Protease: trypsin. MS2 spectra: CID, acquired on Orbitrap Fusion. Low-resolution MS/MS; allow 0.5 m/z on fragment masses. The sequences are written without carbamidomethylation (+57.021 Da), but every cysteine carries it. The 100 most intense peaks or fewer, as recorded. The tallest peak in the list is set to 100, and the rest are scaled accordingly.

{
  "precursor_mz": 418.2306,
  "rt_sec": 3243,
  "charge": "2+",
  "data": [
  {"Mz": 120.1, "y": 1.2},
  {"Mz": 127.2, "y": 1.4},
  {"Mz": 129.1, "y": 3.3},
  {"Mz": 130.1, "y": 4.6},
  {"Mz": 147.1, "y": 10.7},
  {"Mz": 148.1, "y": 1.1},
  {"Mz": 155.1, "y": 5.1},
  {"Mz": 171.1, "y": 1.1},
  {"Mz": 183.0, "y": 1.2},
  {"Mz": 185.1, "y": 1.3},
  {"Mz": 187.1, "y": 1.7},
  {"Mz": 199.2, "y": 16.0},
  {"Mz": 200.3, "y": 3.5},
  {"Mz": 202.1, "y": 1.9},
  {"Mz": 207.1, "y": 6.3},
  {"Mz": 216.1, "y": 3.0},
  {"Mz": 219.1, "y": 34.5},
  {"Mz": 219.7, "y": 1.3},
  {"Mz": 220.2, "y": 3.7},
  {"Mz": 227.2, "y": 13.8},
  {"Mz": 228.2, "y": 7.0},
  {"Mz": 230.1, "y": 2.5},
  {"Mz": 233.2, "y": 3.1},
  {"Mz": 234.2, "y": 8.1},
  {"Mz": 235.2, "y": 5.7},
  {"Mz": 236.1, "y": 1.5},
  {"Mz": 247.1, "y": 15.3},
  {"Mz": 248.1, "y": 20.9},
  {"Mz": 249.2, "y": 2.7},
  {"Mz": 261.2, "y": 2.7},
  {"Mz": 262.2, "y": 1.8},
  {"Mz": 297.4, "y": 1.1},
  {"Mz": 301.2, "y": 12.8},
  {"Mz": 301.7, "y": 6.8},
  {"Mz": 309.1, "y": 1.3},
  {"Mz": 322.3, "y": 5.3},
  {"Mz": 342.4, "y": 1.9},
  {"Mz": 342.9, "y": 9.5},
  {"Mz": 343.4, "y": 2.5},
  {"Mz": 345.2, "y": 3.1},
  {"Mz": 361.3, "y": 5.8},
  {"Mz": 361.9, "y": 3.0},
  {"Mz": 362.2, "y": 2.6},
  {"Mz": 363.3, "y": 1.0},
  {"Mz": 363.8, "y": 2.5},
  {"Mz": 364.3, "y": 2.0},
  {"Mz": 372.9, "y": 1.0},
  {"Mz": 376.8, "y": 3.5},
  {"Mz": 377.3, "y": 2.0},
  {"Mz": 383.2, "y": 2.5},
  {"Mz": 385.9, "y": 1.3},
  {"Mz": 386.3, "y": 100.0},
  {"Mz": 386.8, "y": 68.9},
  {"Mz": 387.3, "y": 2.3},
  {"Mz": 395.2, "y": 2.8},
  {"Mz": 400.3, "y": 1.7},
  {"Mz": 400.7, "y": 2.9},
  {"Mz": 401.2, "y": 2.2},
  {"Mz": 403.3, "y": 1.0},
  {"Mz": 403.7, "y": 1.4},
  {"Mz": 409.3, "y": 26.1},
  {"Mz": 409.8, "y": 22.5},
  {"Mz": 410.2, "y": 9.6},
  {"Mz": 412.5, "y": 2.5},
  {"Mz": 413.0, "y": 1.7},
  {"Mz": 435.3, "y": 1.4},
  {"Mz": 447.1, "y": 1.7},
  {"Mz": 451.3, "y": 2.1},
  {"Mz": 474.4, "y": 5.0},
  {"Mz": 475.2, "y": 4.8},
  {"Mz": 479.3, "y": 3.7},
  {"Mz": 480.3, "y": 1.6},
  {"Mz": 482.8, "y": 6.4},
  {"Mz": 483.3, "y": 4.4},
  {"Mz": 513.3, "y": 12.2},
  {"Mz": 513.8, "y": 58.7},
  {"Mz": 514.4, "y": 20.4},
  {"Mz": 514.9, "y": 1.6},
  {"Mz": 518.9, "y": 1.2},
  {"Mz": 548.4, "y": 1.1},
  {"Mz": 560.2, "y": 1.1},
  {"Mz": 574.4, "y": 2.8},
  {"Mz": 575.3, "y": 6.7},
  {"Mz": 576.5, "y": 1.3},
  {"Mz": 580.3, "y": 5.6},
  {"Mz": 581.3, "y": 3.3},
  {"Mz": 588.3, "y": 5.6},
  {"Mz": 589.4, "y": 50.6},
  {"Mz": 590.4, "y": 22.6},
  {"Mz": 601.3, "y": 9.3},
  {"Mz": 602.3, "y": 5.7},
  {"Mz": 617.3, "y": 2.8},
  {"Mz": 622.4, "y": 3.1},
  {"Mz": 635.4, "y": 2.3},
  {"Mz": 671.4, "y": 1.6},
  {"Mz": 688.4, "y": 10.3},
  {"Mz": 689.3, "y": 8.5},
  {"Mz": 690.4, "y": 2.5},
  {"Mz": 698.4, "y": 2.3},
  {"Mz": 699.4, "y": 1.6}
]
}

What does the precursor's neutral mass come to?
It is 834.447 Da, since (m/z − 1.00728) × 2 gives that value.

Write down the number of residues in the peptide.
The peptide has 7 residues.

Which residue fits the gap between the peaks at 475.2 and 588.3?
Subtraction gives 113.1, which matches the residue mass of leucine or isoleucine (L/I) (113.1).

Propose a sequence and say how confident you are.
M[+15.9949]VDLITK, 0.99

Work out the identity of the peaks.
129.1: y(1)-H2O
130.1: y(1)-NH3
147.1: y(1)
219.1: a(2)
247.1: b(2)
248.1: y(2)
361.3: y(3)
409.3: prec-H2O++
474.4: y(4)
475.2: b(4)
588.3: b(5)
589.4: y(5)
590.4: y(5) isotope
688.4: y(6)

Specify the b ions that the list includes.
b2, b4 and b5.

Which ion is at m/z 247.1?
That's b(2) at m/z 247.1, in other words the first 2 residues (MV), charge 1+.

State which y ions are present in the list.
y1, y2, y3, y4, y5 and y6.

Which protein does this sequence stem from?
fructose-bisphosphate aldolase (AB1Y20_017193, A0AB34IAX9), residues 99 to 105.